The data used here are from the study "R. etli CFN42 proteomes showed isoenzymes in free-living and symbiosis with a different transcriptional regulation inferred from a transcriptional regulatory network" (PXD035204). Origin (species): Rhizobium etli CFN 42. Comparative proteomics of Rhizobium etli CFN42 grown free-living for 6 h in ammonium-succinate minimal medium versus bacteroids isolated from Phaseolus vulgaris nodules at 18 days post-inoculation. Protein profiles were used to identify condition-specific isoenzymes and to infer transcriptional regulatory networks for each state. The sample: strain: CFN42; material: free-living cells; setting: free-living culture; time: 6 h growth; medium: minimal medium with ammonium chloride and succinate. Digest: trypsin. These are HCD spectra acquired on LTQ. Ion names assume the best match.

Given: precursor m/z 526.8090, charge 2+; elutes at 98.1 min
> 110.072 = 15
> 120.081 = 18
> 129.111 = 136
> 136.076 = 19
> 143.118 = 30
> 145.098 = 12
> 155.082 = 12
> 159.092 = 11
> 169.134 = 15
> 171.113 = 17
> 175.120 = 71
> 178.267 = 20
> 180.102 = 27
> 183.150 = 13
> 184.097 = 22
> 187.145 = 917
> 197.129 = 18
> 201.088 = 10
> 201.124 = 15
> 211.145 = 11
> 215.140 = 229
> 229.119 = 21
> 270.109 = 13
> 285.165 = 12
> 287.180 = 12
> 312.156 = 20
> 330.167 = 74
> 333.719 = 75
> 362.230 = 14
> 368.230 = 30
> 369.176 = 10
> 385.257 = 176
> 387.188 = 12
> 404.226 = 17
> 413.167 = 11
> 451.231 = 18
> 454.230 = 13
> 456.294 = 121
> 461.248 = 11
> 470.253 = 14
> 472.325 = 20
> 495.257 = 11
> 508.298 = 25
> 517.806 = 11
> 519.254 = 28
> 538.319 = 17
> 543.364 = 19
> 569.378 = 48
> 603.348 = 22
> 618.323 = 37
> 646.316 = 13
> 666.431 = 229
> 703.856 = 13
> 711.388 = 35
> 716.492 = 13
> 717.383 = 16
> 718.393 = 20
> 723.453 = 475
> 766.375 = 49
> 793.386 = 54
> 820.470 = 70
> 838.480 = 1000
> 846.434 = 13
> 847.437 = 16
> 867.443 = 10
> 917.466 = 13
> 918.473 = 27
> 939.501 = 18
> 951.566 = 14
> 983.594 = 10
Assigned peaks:
* 175.12 = y_1+ +R
* 385.26 = y_3+ +PI
* 456.29 = y_4+ +A
* 569.38 = y_5+ +L
* 666.43 = y_6+ +P
* 333.72 = y_6++
* 723.45 = y_7+ +G
* 362.23 = y_7++
* 838.48 = y_8+ +D
* 951.57 = y_9+ +L
* 215.14 = b_2+ +TL
* 330.17 = b_3+ +D
* 387.19 = b_4+ +G
* 368.23 = y_3-NH3+
* 820.47 = y_8-H2O+
* 197.13 = b_2-H2O+
* 312.16 = b_3-H2O+
* 369.18 = b_4-H2O+
* 187.15 = a_2+
* 517.81 = parent-H2O++
* 155.08 = GP internal
* 183.15 = PL-CO internal
* 201.12 = LD-CO internal
* 211.15 = PL internal
* 229.12 = LD internal
* 270.11 = DGP internal
Best match: TLDGPLAPIR
Chance of being right: 0.99
Close rivals: none close
Modified residues: none; Chemical formula: C47H81N13O14; Error: +0.8 ppm; Cleavages seen: 8 of 9; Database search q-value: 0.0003; Protein: Hypothetical conserved protein (RHE_CH03364, Q2K4V9); Residues: 81-90; Observed mass: 1051.603 Da; Residues whose order the peaks leave open: P8-I9